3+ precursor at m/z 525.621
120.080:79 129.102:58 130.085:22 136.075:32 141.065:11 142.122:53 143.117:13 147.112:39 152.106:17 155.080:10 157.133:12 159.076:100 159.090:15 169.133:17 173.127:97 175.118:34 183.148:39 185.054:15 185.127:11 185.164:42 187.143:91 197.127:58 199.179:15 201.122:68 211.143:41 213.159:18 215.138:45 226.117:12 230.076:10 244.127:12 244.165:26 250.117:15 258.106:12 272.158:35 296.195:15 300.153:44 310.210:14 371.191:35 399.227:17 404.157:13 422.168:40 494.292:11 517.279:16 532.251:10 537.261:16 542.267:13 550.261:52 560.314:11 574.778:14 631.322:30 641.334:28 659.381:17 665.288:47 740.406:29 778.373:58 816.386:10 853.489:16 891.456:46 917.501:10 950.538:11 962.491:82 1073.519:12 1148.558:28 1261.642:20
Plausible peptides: {"ITVLE[Carbamidomethyl]ALLDKC[Carbamidomethyl]DK": "strong, 90%"}
Modified residues: carbamidomethylation on E5 and carbamidomethylation on C11; Elemental formula: C68H119N17O23S; Calculated mass: 1573.8385 Da; Bonds covered: 10 of 12; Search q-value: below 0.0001; Species: Phaeodactylum tricornutum; Order not shown by the fragments: I1-T2, C11-D12
Assignments: 147.11 (y1 +K) | 422.17 (y3 +C[Carbamidomethyl]D) | 550.26 (y4 +K) | 665.29 (y5 +D) | 778.37 (y6 +L) | 891.46 (y7 +L) | 962.49 (y8 +A) | 1148.56 (y9 +E[Carbamidomethyl]) | 574.78 (y9^2+) | 1261.64 (y10 +L) | 631.32 (y10^2+) | 215.14 (b2 +IT) | 129.10 (y1-H2O) | 130.09 (y1-NH3) | 244.13 (y2-H2O) | 404.16 (y3-H2O) | 532.25 (y4-H2O) | 197.13 (b2-H2O) | 296.20 (b3-H2O) | 187.14 (a2) | 371.19 (int(LE[Carbamidomethyl]A))

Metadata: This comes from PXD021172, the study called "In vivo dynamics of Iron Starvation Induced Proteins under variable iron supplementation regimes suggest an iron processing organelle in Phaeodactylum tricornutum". The sample comes from Phaeodactylum tricornutum. The sample: material: cells. Protease for the digest: trypsin. The spectra were recorded on Q Exactive Plus.